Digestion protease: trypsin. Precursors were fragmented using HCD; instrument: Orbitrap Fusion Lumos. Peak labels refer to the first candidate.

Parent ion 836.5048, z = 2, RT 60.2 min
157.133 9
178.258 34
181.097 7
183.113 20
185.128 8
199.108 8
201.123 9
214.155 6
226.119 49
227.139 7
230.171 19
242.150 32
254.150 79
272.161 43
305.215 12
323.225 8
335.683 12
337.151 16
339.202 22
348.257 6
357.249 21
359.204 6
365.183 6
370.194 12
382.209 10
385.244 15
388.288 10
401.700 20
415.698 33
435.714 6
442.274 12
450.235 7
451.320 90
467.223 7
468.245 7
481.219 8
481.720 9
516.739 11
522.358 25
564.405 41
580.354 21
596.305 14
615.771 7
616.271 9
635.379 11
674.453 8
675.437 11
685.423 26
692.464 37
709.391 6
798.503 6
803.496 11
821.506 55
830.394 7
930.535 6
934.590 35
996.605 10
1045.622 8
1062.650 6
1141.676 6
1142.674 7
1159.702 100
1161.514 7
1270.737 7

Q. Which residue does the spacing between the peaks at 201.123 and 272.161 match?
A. The interval measures 71.038 and matches alanine (A), residue mass 71.037.

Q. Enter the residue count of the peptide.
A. It has 12 residues.

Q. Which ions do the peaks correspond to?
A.
| m/z | ion |
|---|---|
| 451.320 | y1 |
| 564.405 | y2 |
| 692.464 | y3 |
| 821.506 | y4 |
| 934.590 | y5 |
| 1062.650 | y6 |
| 1159.702 | y7 |
| 580.354 | y7^2 |
| 201.123 | b2 |
| 272.161 | b3 |
| 385.244 | b4 |
| 674.453 | y3-H2O |
| 675.437 | y3-NH3 |
| 803.496 | y4-H2O |
| 1045.622 | y6-NH3 |
| 1142.674 | y7-NH3 |
| 1270.737 | y8-NH3 |
| 635.379 | y8-H2O^2 |
| 183.113 | b2-H2O |
| 254.150 | b3-H2O |
| 357.249 | a4 |
| 157.133 | int AL-CO |
| 185.128 | int AL |
| 214.155 | int LQ-CO |
| 226.119 | int QP |
| 242.150 | int LQ |
| 339.202 | int LQP |
| 468.245 | int PQIE |
| 596.305 | int PQIEQ |
| 709.391 | int PQIEQL |
| 305.215 | intact tag |

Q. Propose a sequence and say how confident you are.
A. LSALQPQIEQLK[+304.2071]
Conf.: 0.99

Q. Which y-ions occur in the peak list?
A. y1, y2, y3, y4, y5, y6 and y7.